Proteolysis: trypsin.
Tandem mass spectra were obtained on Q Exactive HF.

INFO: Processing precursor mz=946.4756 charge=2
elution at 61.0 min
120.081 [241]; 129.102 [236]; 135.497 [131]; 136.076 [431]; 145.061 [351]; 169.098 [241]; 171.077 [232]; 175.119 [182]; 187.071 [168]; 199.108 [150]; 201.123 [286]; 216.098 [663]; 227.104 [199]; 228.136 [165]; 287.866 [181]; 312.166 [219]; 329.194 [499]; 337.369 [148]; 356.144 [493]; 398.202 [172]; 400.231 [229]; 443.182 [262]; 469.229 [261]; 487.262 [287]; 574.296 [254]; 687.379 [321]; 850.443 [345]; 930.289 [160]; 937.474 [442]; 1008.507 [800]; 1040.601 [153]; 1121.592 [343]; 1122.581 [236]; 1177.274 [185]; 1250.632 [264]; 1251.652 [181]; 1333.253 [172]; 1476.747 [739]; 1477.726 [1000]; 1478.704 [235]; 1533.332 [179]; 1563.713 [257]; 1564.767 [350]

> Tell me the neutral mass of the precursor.
It is 1890.937 Da, since (m/z − 1.00728) × 2 gives that value.

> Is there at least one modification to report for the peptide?
Negative.

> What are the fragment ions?
* 136.076 = immonium Y
* 145.061 = b2
* 169.098 = internal-AP
* 175.119 = y1
* 199.108 = internal-PE-CO
* 201.123 = internal-LS
* 216.098 = b3
* 227.104 = internal-PE
* 312.166 = y3-NH3
* 329.194 = y3
* 356.144 = internal-PEE
* 398.202 = b5-H2O
* 400.231 = y4
* 469.229 = internal-PEEI
* 487.262 = y5
* 574.296 = y6
* 687.379 = y7
* 850.443 = y8
* 937.474 = y9
* 1008.507 = y10
* 1121.592 = y11
* 1250.632 = y12
* 1476.747 = y14

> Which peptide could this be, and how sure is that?
SGALSPEEIASYLSSAPGR
Conf.: 99%

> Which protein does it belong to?
Homoserine dehydrogenase (Aud_003453, A0A8H3S1S2, Aspergillus udagawae), residues 69 to 87 (shared; other genes: 3).

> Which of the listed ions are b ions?
b2 and b3.

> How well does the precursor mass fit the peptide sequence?
The mass error is +2.3 ppm, as the calculated m/z is 946.4734.

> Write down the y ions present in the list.
y1, y3, y4, y5, y6, y7, y8, y9, y10, y11, y12 and y14.